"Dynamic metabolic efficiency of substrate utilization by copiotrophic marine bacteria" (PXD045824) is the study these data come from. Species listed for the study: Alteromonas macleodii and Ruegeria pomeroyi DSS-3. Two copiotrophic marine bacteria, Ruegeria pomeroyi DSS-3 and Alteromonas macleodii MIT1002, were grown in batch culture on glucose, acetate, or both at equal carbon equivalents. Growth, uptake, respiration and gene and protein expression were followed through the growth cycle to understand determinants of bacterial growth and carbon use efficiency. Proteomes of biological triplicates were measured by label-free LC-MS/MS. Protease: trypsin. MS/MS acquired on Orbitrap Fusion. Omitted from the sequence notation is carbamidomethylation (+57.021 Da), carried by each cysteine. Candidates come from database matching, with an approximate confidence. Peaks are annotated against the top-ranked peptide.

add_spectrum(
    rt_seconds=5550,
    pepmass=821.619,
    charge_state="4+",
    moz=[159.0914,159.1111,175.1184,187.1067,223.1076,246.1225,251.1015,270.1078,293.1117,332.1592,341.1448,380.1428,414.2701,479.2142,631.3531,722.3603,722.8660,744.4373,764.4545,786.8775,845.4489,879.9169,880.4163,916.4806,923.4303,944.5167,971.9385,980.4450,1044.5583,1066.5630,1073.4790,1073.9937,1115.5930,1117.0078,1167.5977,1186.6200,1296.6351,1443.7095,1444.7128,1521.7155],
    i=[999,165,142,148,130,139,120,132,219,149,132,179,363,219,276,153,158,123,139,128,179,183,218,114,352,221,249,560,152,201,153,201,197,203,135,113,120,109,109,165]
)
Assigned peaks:
y3++: 159.1111
y4: 414.2701
y7: 764.4545
y10: 1066.5630
y11: 1167.5977
y12: 1296.6351
y13: 1443.7095
y13++: 722.3603
y14++: 786.8775
y16++: 879.9169
y17++: 923.4303
y18++: 980.4450
y19++: 1073.4790
y20++: 1117.0078
b2: 187.1067
b4: 479.2142
y18-NH3++: 971.9385
b3-H2O: 332.1592
internal SY-CO: 223.1076
internal SY: 251.1015
internal YE: 293.1117
internal SYE: 380.1428
imm W: 159.0914
y13++ M+1: 722.8660
y16++ M+1: 880.4163
y13 M+1: 1444.7128
Match: VSYEVDATDASWNSDAEFETGNMGHRPGLK (prob. 0.99)
Formula: C140H207N39O51S; Calculated monoisotopic mass: 3282.4524 Da; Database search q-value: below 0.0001; From protein: Glutamine synthetase (glnA, Q5LR37); Position in protein: 148-177; Taxon: Ruegeria pomeroyi; Measured neutral mass: 3282.447 Da